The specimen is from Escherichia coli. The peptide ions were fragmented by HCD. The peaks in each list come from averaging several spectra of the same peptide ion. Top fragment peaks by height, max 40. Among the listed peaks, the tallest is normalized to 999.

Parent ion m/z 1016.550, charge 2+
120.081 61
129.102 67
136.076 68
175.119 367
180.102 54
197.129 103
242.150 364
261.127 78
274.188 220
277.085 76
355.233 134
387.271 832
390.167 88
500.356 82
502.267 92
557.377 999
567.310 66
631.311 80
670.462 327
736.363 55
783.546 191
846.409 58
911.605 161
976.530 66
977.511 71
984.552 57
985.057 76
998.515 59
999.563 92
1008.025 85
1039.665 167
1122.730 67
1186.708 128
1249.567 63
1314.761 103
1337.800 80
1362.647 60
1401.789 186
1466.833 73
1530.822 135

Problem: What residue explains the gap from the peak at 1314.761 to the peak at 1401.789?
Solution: A gap of 87.028 fits serine (S), residue mass 87.032.

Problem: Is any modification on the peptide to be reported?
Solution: Yep: oxidation on M5 and oxidation on M9.

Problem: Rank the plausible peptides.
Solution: AAVLM[+15.9949]ESQM[+15.9949]QQLIGILVR
Reliability: 99%

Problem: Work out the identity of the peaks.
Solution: 175.119 = y1, 274.188 = y2, 387.271 = y3, 500.356 = y4, 557.377 = y5, 670.462 = y6, 783.546 = y7, 911.605 = y8, 1039.665 = y9, 1186.708 = y10, 1314.761 = y11, 1401.789 = y12, 1530.822 = y13, 242.150 = b3, 355.233 = b4, 502.267 = b5, 631.311 = b6, 846.409 = b8, 1249.567 = b11, 1362.647 = b12, 1337.800 = y12-CH4SO, 1466.833 = y13-CH4SO, 567.310 = b6-CH4SO, 984.552 = p-CH4SO^2, 1008.025 = p-NH3^2, 261.127 = internal LM[+15.9949], 277.085 = internal M[+15.9949]E, 390.167 = internal LM[+15.9949]E, 985.057 = p-CH4SO^2 iso1